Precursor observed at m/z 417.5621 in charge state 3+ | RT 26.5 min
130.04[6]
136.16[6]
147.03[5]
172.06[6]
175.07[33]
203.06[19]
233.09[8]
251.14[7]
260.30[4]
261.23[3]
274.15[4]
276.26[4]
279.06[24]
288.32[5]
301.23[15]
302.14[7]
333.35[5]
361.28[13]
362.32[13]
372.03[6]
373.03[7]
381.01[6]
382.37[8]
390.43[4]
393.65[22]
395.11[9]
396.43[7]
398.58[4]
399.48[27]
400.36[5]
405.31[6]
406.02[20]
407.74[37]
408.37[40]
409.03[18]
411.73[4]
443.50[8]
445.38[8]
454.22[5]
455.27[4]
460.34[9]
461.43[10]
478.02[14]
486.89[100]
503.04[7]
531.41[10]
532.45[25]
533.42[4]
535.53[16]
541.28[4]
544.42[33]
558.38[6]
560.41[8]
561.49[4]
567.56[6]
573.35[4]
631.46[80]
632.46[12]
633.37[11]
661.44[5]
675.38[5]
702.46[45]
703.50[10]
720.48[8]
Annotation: 147.03 = y1 +K; 260.30 = y2 +I; 445.38 = y4 +NA; 393.65 = y7++ +NKV; 443.50 = y8++ +V; 486.89 = y9++ +S; 279.06 = b2 +YD; 478.02 = y9-H2O++; 535.53 = y10-H2O++; 251.14 = a2; 544.42 = y5 or y10++
Sequence: YDSVNKVNAIK
Est. probability: 99%
Close rivals: none in contention
Mods: none | Precursor error: -1.7 ppm | Share of listed intensity explained: 27% | Cleavages seen: 6 of 10

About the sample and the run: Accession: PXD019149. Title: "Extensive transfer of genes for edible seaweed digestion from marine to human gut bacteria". The sample comes from Bacteroides thetaiotaomicron. Experimental condition: strain: 3731. Proteolytic enzyme: trypsin. Which instrument and fragmentation? LTQ Orbitrap Classic and CID. Fragment masses are of low resolution, good to about 0.5 m/z.